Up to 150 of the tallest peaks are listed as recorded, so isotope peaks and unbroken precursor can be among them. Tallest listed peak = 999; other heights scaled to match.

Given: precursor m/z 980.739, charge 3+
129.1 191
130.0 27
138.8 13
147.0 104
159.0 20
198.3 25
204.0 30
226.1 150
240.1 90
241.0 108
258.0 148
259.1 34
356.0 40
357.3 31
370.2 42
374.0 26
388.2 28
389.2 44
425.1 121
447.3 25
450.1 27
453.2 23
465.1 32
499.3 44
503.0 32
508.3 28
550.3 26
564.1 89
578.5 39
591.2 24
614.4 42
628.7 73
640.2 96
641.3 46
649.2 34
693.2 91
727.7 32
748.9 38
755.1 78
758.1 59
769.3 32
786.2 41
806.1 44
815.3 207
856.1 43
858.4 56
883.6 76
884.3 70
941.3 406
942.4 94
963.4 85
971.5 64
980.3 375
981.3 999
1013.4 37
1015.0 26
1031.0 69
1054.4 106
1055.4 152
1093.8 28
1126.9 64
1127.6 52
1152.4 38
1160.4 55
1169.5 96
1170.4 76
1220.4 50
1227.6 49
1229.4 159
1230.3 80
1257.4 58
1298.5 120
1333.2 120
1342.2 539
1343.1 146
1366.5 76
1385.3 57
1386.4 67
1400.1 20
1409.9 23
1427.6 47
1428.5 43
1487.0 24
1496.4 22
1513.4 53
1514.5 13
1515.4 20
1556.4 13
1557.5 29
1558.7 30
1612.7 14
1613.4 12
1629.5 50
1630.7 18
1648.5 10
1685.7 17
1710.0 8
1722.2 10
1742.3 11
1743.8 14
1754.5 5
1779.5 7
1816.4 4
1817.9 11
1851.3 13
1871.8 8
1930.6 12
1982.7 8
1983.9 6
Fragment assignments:
1342.2,y23^2+
941.3,y8
129.1,y1-18
1229.4,y21^2+
258.0,b2
425.1,y3
1298.5,y11
1333.2,y23-18^2+
241.0,b2-17
1054.4,y9
147.0,y1
1169.5,y10
640.2,y5
942.4,y8 M+1
693.2,b12^2+
240.1,b2-18
564.1,b10^2+
755.1,y6
1170.4,y10 M+1
1366.5,b12-18
628.7,b11^2+
884.3,y7
1220.4,y21-18^2+
1427.6,y12
641.3,y5 M+1
1428.5,y12 M+1
1152.4,y10-17
465.1,b4-18
1685.7,y14
Best match: EQPQGSRDNNEEEEEDIGEDSQFMK (0.99)
PTMs: none; Chemical formula: C117H178N34O53S; Theoretical neutral mass: 2939.1999 Da; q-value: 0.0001; Order not shown by the fragments: E1-Q2, P3-Q4, G5-N10, S21-Q22, F23-M24

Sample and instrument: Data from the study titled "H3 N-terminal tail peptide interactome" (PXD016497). Organism: Xenopus laevis. Digested with trypsin. Instrument used: Orbitrap Fusion. Fragmentation used: HCD. Fragments were measured at unit resolution, so match them within 0.5 m/z.